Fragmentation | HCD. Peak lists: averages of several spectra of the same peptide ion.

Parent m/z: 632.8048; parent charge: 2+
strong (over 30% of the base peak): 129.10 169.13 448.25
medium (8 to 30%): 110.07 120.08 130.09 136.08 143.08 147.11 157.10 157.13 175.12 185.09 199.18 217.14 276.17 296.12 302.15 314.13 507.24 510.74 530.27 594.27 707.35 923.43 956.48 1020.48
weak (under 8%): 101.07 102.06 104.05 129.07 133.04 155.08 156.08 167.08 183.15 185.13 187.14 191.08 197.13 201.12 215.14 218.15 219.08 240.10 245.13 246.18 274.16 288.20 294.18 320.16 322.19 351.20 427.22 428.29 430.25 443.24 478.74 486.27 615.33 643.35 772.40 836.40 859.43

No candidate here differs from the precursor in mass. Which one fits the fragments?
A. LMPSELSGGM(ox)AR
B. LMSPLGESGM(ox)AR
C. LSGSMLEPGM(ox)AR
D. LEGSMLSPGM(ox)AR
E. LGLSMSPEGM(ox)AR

A, LMPSELSGGM(ox)AR.

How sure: high
Peak labels: 175.12 (y1), 594.27 (y6), 217.14 (a2), 510.74 (y10^2), 956.48 (y10-CH4SO), 923.43 (y9), 530.27 (y6-CH4SO), 707.35 (y7), 1020.48 (y10), 507.24 (y5), 859.43 (y9-CH4SO), 836.40 (y8), 643.35 (y7-CH4SO), 102.06 (Imm-E), 772.40 (y8-CH4SO), 104.05 (Imm-M), 443.24 (y5-CH4SO), 245.13 (b2), 478.74 (y10-CH4SO^2)